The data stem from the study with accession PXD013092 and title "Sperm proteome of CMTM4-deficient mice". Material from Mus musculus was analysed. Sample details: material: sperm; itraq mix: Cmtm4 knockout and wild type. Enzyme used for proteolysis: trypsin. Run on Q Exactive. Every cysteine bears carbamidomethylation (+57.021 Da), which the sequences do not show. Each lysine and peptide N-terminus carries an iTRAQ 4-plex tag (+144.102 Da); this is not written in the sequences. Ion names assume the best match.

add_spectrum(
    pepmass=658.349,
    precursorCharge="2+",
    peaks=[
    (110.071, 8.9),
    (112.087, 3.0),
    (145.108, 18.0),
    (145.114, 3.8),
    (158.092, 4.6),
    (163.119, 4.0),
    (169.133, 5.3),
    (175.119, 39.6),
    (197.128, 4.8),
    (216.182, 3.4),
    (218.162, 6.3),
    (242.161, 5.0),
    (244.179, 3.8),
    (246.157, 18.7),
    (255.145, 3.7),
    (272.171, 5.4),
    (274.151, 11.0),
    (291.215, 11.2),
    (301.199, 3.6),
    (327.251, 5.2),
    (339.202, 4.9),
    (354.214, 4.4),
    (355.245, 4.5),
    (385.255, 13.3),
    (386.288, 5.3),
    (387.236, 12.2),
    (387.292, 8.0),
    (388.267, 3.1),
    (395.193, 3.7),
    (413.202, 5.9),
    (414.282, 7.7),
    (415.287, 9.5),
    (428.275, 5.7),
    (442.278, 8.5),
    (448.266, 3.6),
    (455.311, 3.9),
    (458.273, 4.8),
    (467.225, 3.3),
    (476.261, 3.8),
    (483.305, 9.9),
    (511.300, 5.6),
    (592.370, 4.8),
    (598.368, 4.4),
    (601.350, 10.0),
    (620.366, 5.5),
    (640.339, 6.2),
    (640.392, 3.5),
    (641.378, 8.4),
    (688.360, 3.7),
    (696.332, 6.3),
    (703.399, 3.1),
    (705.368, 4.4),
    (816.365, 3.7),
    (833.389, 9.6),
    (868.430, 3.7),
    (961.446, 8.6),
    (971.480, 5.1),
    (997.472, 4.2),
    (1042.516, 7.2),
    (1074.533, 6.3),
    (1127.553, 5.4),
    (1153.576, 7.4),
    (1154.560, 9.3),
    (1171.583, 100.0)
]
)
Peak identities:
  175.119 y1 +R
  467.225 y3 +YE
  696.332 y5 +TQ
  833.389 y6 +H
  961.446 y7 +Q
  1074.533 y8 +L
  242.161 b1 +P
  355.245 b2 +L
  483.305 b3 +Q
  620.366 b4 +H
  158.092 y1-NH3
  816.365 y6-NH3
  703.399 b5-H2O
  327.251 a2
  455.311 a3
  592.370 a4
  110.071 Imm-H
  112.087 Imm-R-NH3
  145.108 tag ion
Proposed sequence: PLQHTQYER [secure]
Mods: only the fixed ones | Molecular formula: C55[13C]3H90N17[15N]O17 | Intensity explained: 29% | Protein's organism: Mus musculus | Neutral mass: 1314.683 Da